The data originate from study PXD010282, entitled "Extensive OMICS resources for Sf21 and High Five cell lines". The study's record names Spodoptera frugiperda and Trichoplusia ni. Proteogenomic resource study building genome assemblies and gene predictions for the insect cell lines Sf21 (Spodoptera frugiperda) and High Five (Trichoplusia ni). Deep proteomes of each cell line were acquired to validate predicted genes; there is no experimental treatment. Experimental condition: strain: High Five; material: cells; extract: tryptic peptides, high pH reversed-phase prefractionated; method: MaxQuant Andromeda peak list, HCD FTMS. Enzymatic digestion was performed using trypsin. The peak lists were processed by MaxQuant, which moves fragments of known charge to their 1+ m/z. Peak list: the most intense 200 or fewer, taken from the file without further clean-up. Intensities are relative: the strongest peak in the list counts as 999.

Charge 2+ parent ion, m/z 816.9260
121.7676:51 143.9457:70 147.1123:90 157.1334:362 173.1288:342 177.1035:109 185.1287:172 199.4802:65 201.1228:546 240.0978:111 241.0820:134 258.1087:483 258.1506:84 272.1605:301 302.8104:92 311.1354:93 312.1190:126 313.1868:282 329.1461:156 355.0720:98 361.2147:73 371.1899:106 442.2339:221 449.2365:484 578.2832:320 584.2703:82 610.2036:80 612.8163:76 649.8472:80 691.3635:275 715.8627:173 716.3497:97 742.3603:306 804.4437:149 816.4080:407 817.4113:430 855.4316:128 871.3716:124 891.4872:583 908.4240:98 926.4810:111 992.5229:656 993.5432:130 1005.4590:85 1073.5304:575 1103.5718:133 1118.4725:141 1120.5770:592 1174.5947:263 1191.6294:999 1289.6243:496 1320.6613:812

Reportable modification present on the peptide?
No modifications to list.

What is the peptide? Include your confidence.
ALQEAQTSLLESSQK
Estimated probability: 99%

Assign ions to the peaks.
mz,ion
147.1123,y(1)
157.1334,a(2)
173.1288,internal SL-CO
185.1287,b(2)
201.1228,internal SL
240.0978,internal QE-H2O
258.1087,internal QE
311.1354,internal QEA-H2O
313.1868,b(3)
329.1461,internal QEA
371.1899,internal LQE
442.2339,b(4)
449.2365,y(4)
578.2832,y(5)
691.3635,y(6)
715.8627,y(13)-H2O^2
716.3497,y(13)-NH3^2
742.3603,b(7)
804.4437,y(7)
891.4872,y(8)
992.5229,y(9)
1103.5718,y(10)-NH3
1120.5770,y(10)
1174.5947,y(11)-NH3
1191.6294,y(11)
1320.6613,y(12)

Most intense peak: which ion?
m/z 1191.6294: y(11), the last 11 residues (AQTSLLESSQK), charge 1+.